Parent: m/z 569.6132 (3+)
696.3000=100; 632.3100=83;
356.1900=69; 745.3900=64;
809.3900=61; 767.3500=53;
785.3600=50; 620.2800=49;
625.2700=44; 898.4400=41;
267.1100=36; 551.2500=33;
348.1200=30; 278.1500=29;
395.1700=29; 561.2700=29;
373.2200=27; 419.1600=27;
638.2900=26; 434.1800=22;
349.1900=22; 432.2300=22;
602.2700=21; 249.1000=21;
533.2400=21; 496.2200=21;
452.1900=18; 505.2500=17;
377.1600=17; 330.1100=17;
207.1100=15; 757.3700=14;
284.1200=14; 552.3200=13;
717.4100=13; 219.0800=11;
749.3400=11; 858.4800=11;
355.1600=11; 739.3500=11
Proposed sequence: EHQGVSFLLAEM[Oxidation]AMK
Match probability: 95%
PTMs: oxidation on M12
Chemical formula: C74H119N19O23S2
Intensity explained: 81%
Cleavages seen: 12 of 14
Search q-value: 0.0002
Protein: Medium-chain specific acyl-CoA dehydrogenase, mitochondrial (Acadm, P08503)
Specificity: one end was not made by the enzyme
Explained peaks: 219.0800 int M[Oxidation]A, 249.1000 b2-H2O, 267.1100 b2, 278.1500 y2, 330.1100 int AEM[Oxidation]-H2O, 348.1200 int AEM[Oxidation], 349.1900 y3, 377.1600 b3-H2O, 395.1700 b3, 419.1600 int AEM[Oxidation]A, 432.2300 y4-CH4SO, 434.1800 b4-H2O, 452.1900 b4, 496.2200 y4, 533.2400 b5-H2O, 551.2500 b5, 561.2700 y5-CH4SO, 620.2800 b6-H2O, 625.2700 y5, 632.3100 y6-CH4SO, 638.2900 b6, 696.3000 y6, 745.3900 y7-CH4SO, 767.3500 b7-H2O, 785.3600 b7, 809.3900 y7, 858.4800 y8-CH4SO, 898.4400 b8

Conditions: The sample under study is from Rattus norvegicus. The proteins were cleaved with trypsin. MS/MS acquired on Q Exactive HF-X.